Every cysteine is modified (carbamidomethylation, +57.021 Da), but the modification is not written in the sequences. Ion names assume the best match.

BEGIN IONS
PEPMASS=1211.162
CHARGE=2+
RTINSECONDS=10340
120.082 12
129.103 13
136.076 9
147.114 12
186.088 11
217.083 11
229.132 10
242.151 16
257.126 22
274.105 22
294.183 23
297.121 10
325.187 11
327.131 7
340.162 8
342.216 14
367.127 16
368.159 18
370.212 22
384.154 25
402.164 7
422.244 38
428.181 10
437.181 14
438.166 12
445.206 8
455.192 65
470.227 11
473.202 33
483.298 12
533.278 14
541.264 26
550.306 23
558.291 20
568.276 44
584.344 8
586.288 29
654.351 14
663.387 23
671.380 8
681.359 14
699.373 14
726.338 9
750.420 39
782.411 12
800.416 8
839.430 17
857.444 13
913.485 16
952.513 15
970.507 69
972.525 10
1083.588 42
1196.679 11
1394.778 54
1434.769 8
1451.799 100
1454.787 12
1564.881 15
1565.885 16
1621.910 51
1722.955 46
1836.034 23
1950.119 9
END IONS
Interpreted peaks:
147.114 → y1 +K
294.183 → y2 +F
422.244 → y4 +GA
550.306 → y5 +Q
663.387 → y6 +L
750.420 → y7 +S
913.485 → y8 +Y
970.507 → y9 +G
1083.588 → y10 +L
1196.679 → y11 +I
1394.778 → y13 +PT
1564.881 → y15 +LG
1621.910 → y16 +G
1722.955 → y17 +T
1836.034 → y18 +L
217.083 → b2 +SE
274.105 → b3 +G
402.164 → b5 +AG
473.202 → b6 +A
586.288 → b7 +L
699.373 → b8 +L
800.416 → b9 +T
857.444 → b10 +G
129.103 → y1-H2O
533.278 → y5-NH3
1434.769 → y14-NH3
327.131 → b4-H2O
384.154 → b5-H2O
455.192 → b6-H2O
568.276 → b7-H2O
681.359 → b8-H2O
782.411 → b9-H2O
839.430 → b10-H2O
952.513 → b11-H2O
445.206 → a6
558.291 → a7
671.380 → a8
186.088 → internal QG
242.151 → internal LQ
257.126 → internal QGA
325.187 → internal GLGP
370.212 → internal LQGA
120.082 → F immonium
136.076 → Y immonium
1565.885 → y15 13C
Peptide candidates:
#1 SEGAGALLTGLGPTILGYSLQGAFK | confident
Mods: none
Elemental formula: C110H177N27O34
Cleavages seen: 19 of 24
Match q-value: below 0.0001
Organism: Candida albicans
Neutral mass: 2420.309 Da
Order not fixed by the main ion series: S1-E2, A4-G5, L11-G12, P13-T14, G22-A23

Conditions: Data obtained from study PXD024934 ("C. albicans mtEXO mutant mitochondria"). The specimen is from Candida albicans. Sample conditions: material: isolated mitochondria; extract: FASP trypsin digest. The proteins were cleaved with trypsin. Fragmentation by HCD; spectra measured on LTQ Orbitrap Elite.